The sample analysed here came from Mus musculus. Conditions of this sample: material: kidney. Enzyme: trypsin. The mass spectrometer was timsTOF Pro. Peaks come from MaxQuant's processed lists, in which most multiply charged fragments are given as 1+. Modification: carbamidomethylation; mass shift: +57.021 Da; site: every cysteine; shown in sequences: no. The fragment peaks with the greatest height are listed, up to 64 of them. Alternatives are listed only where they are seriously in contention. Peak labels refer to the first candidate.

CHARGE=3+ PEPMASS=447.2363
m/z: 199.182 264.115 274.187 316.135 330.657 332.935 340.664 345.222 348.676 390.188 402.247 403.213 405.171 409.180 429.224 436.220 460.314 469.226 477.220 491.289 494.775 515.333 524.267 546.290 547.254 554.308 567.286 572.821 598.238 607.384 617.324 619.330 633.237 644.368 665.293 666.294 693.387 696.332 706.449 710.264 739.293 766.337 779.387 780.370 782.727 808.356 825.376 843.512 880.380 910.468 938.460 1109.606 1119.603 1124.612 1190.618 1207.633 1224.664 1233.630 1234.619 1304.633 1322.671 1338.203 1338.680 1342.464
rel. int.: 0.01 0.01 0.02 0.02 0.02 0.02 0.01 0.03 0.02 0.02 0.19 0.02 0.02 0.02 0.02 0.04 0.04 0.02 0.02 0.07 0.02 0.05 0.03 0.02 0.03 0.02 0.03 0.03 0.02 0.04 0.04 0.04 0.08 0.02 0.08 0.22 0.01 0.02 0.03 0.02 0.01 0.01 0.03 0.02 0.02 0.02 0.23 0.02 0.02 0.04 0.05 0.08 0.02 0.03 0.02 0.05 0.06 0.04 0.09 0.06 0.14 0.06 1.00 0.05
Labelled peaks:
825.376	b6
402.247	y4
515.333	y5
938.460	b7
910.468	a7
345.222	y3
1124.612	y9
567.286	b4
696.332	b5
644.368	y6
274.187	y2
348.676	b5^2
808.356	b6-NH3
Proposed sequence: SQHK[hydroxyisobutyryl]EELGAVR
Confidence: 90%
Also possible: none
Elemental formula: C56H94N18O20 | Precursor error: -1.6 ppm | Intensity explained: 20% | Cleavages seen: 7 of 10 | Protein match: GRIP1-associated protein 1 (Gripap1, Q8VD04)